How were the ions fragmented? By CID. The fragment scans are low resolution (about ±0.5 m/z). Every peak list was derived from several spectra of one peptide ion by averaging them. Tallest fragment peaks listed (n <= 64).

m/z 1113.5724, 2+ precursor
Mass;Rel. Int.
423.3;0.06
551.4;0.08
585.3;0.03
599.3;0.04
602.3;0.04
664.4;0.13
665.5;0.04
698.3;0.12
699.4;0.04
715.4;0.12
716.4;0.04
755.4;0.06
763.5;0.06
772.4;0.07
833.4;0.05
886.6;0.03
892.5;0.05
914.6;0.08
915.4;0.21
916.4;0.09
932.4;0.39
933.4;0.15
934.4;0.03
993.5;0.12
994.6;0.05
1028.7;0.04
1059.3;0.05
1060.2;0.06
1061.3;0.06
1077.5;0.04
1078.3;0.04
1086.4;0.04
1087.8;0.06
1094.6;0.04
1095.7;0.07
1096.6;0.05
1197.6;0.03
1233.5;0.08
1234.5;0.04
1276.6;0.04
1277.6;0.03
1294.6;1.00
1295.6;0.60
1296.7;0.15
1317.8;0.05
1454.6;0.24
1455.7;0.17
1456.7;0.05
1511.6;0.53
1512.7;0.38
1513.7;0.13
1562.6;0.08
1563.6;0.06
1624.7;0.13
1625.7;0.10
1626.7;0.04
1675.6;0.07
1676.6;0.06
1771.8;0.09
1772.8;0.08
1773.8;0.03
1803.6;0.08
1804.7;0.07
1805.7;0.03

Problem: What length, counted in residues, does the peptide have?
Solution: The peptide is 20 residues long.

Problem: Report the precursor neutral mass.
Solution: The expression (m/z − 1.00728) × 2 evaluates to 2225.130 Da.

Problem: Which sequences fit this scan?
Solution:
  AVNVAFLGC(cam)PGFTEVLQTFR: 99%

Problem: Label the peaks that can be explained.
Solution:
y3: 423.3
y5: 664.4
y6: 763.5
y7: 892.5
y8: 993.5
y10: 1197.6
y10++: 599.3
y11: 1294.6
y12: 1454.6
y13: 1511.6
y14: 1624.7
y15: 1771.8
y15++: 886.6
b6: 602.3
b7: 715.4
b8: 772.4
b9: 932.4
b11: 1086.4
b12: 1233.5
b15: 1562.6
y11-H2O: 1276.6
b6-NH3: 585.3
b7-NH3: 698.3
b8-NH3: 755.4
b9-NH3: 915.4
y5 M+1: 665.5
b7-NH3 M+1: 699.4
b7 M+1: 716.4
b9-NH3 M+1: 916.4
b9 M+1: 933.4
y8 M+1: 994.6
b12 M+1: 1234.5
y11 M+1: 1295.6
y12 M+1: 1455.7
y13 M+1: 1512.7
b15 M+1: 1563.6
y14 M+1: 1625.7
y15 M+1: 1772.8